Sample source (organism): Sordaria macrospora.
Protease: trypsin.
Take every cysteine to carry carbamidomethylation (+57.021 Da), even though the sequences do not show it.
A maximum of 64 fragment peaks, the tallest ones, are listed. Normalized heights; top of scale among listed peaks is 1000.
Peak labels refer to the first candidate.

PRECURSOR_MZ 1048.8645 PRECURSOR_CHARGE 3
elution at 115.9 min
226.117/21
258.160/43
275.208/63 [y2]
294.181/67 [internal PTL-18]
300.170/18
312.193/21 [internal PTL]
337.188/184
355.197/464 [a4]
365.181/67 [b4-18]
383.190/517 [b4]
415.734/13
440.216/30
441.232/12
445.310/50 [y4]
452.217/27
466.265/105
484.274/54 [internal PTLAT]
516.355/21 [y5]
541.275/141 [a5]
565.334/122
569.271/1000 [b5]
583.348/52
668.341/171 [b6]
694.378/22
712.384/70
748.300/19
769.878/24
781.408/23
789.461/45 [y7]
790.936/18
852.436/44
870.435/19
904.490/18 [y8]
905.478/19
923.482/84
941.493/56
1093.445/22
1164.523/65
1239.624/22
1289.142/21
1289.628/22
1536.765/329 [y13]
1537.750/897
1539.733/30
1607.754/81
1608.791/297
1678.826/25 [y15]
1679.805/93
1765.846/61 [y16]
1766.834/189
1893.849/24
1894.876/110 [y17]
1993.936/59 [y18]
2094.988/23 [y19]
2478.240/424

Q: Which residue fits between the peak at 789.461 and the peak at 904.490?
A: gap=115.029; residue=aspartate (D); residue mass=115.027

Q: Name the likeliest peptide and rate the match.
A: (pyro)-QGTIWVPTLATVESAAPQFMEDCLAAVKK
Confidence in the match: 0.99
Could also be: none

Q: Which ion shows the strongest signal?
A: The peak at m/z 569.271 is assigned to b5, which represents the first 5 residues (QGTIW), charge 1+.

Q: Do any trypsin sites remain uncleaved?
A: 1 left uncut: after K28.

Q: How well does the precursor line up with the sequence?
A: Theory gives m/z 1048.8630; the error is then +1.4 ppm.